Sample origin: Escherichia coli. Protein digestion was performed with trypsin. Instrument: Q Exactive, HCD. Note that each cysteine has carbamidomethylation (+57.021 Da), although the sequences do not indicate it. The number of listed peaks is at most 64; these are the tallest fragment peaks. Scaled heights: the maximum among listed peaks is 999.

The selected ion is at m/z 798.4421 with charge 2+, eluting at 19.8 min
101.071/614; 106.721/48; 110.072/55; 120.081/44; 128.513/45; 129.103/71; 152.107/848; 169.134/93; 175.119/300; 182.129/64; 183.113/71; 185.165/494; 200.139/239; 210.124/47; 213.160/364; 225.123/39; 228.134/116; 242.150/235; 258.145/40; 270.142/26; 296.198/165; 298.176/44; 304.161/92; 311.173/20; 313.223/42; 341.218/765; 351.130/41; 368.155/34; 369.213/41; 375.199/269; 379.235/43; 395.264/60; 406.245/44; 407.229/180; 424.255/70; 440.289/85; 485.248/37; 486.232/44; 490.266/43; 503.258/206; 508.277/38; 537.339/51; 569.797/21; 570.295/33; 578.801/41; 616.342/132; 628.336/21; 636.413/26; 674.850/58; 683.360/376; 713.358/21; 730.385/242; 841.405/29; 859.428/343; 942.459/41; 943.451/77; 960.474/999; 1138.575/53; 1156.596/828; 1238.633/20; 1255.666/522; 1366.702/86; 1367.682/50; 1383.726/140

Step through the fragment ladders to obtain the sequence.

The precursor has m/z 798.4421 and charge 2+, which gives a neutral mass of 1594.870 Da.

y ions: C-terminus first, starting mass water plus a proton (19.018):
y1 175.119: +156.101 = R
y2 304.161: +129.042 = E
y3 375.199: +71.038 = A
y4 503.258: +128.059 = Q
y5 616.342: +113.084 = L/I
y6 730.385: +114.043 = N
y7 859.428: +129.043 = E
y8 960.474: +101.046 = T
y? 1156.596: +196.122 = a gap that may be P + V (this step gives no order)
y? 1255.666: +99.070 = V
y? 1383.726: +128.060 = Q
Subtract the last y ion from the whole peptide (MH+): 212.15 = a gap that may be L/I + V (this step gives no order)

The b ladder begins at 1.007 (a proton) and is read from the N-terminus:
b2 213.160: +212.153 = a gap that may be L/I + V (this step gives no order)
b3 341.218: +128.058 = Q
b4 440.289: +99.071 = V
b? 636.413: +196.124 = a gap that may be P + V (this step gives no order)

Partial sequence: <212.153>QV<196.124>TENLQAER. Read L as L or I.

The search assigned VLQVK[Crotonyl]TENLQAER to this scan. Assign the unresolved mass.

212.153 Da is VL, whose residues add up to 212.152.
196.124 Da is K[Crotonyl], whose residues add up to 196.121.
The whole peptide comes to 1594.868 Da, against 1594.870 measured.

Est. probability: 0.99
Fragment annotation: 101.07 imm Q; 175.12 y1; 185.17 a2; 200.14 int(QV-CO); 213.16 b2; 228.13 int(QV); 242.15 int(LQ); 296.20 int(VK[Crotonyl]); 298.18 int(K[Crotonyl]T); 304.16 y2; 313.22 a3; 341.22 b3; 375.20 y3; 424.26 int(QVK[Crotonyl]); 440.29 b4; 485.25 y4-H2O; 486.23 y4-NH3; 503.26 y4; 537.34 int(LQVK[Crotonyl]); 569.80 y9-H2O++; 570.30 y9-NH3++; 578.80 y9++; 616.34 y5; 628.34 y10++; 636.41 b5; 683.36 y11-H2O++; 713.36 y6-NH3; 730.39 y6; 859.43 y7; 942.46 y8-H2O; 943.45 y8-NH3; 960.47 y8; 1156.60 y9; 1238.63 y10-NH3; 1255.67 y10; 1366.70 y11-NH3; 1383.73 y11